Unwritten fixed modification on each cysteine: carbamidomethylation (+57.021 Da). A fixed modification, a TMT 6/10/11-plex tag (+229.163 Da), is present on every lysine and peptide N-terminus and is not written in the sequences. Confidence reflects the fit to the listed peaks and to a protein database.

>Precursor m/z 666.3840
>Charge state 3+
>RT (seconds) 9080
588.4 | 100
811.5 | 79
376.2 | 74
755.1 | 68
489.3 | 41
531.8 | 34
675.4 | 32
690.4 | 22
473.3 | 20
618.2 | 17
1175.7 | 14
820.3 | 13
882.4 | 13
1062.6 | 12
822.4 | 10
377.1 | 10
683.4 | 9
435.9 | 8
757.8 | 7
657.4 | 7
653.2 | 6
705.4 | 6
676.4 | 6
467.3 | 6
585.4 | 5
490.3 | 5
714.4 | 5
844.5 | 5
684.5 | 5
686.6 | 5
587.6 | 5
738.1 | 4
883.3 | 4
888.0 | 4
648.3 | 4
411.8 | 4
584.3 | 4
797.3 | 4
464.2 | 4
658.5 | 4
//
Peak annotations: 376.2: y1; 489.3: y2; 618.2: y3; 675.4: y4; 822.4: y5; 411.8: y5^2; 705.4: b4; 467.3: b6^2; 1062.6: b7; 531.8: b7^2; 1175.7: b8; 588.4: b8^2; 690.4: b10^2; 755.1: b11^2; 811.5: b12^2; 657.4: y4-H2O; 820.3: b5 or y12^2; 377.1: y1 13C; 490.3: y2 13C; 676.4: y4 13C
Sequence: QYALDLELFGEIK
P(correct): 0.99
Formula: C88[13C]8H151N17[15N]2O26 | Precursor mass error: +0.7 ppm | Share of listed intensity explained: 82% | Neutral mass: 1996.130 Da | Stretches of unproven order: Q1-L4, D5-L6

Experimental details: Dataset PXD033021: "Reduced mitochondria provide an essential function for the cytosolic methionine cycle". Derived from Paratrimastix pyriformis. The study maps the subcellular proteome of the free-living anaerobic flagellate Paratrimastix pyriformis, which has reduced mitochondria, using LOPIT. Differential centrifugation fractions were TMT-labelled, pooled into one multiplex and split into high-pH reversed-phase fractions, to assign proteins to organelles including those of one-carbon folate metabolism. Peptides were produced with trypsin as the protease. Tandem mass spectra were obtained on Orbitrap Fusion by means of CID fragmentation. Fragment m/z values are accurate only to about 0.5.